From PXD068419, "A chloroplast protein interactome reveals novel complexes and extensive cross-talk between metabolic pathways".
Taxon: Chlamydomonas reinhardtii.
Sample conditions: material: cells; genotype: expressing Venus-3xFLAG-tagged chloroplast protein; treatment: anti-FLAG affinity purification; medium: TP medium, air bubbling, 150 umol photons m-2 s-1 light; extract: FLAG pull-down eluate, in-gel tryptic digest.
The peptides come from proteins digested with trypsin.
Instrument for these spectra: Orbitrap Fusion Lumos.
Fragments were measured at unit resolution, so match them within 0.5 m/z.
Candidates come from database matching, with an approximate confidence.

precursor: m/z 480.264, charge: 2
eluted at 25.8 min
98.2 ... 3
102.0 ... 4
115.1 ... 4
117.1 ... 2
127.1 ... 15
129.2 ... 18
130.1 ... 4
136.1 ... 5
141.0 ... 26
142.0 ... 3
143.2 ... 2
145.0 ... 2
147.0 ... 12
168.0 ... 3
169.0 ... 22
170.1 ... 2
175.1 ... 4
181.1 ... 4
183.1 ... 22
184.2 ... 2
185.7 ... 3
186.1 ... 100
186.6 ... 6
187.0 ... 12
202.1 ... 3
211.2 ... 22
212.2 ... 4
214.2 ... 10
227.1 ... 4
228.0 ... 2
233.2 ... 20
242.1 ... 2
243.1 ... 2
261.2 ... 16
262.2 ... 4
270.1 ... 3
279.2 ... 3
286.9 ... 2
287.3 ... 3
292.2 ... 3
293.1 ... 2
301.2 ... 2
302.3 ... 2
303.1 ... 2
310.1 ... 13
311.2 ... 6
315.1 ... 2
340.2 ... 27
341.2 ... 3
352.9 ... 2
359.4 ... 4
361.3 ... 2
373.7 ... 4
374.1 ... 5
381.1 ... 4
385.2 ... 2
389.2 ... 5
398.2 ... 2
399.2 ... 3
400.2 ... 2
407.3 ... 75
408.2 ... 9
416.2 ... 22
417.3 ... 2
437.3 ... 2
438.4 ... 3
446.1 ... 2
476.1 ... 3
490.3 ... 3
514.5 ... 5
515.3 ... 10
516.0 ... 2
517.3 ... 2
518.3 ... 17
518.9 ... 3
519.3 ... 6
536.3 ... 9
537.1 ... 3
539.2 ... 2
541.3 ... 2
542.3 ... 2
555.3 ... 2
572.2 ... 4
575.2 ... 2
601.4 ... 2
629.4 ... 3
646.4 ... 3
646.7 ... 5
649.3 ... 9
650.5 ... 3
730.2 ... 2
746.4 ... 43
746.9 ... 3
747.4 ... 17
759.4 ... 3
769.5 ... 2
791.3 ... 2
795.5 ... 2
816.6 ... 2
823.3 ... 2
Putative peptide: NVPLEPYK 0.99
Molecular formula: C45H70N10O13; Intensity explained: 43%; Backbone bonds with an ion: 6 of 7; Protein: G8 domain-containing protein (CHLRE_06g279700v5, A0A2K3DPJ3); Taxon: Chlamydomonas reinhardtii; Order taken from the database: N1-V2
Matched peaks: 129.2 [y1-H2O], 136.1 [immonium Y], 147.0 [y1], 186.1 [a2], 214.2 [b2], 292.2 [y2-H2O], 310.1 [y2], 389.2 [y3-H2O], 407.3 [y3], 408.2 [y3 isotope], 518.3 [y4-H2O], 536.3 [y4], 537.1 [y4 isotope], 649.3 [y5], 746.4 [y6]